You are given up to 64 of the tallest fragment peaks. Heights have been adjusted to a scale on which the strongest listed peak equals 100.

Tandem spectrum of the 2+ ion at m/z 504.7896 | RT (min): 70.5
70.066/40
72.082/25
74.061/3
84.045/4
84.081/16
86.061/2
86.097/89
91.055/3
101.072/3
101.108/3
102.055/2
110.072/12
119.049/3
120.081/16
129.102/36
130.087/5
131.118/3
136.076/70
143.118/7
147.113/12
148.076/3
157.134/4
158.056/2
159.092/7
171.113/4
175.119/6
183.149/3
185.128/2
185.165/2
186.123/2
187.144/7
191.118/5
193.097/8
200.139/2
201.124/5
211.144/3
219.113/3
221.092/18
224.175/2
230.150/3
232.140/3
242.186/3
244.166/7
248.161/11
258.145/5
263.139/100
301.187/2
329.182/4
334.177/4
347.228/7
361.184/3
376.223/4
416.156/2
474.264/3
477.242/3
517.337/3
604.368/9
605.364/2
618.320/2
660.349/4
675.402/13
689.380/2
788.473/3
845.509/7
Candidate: YGLASGIVTK
Probability correct: 99%
Other candidates: nothing close
Modified residues: none; Molecular formula: C46H77N11O14; Calculated mass: 1007.5651 Da; Mass error: -0.5 ppm; Explained intensity: 57%; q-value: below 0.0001; Precursor neutral mass: 1007.565 Da; Residues the ladder does not order: G6-I7
What each peak is: {"immonium V": 72.082, "immonium T": 74.061, "immonium K-NH3": 84.081, "immonium L/I": 86.097, "immonium K": 101.108, "y1-H2O": 129.102, "y1-NH3": 130.087, "immonium Y": 136.076, "internal-GL-CO": 143.118, "y1": 147.113, "internal-LA-CO": 157.134, "internal-GL": 171.113, "internal-LA": 185.128, "a2": 193.097, "internal-VT": 201.124, "b2": 221.092, "y2-H2O": 230.150, "y2": 248.161, "internal-SGI": 258.145, "internal-GLAS": 329.182, "b3": 334.177, "y3": 347.228, "y5": 517.337, "y6": 604.368, "y7": 675.402, "y9": 845.509}

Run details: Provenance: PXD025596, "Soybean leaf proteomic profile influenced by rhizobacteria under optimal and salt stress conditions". Sample species: Glycine max. Leaf protein extracted with a plant total protein kit after methanol/acetone washes, tryptic digestion, shotgun LC-MS/MS on Orbitrap, Mascot search against soybean RefSeq. Recorded for this sample: material: leaf; setting: growth chamber, vermiculite; time: 28 days after planting. Protein digestion was performed with trypsin. For these measurements the instrument was Q Exactive HF.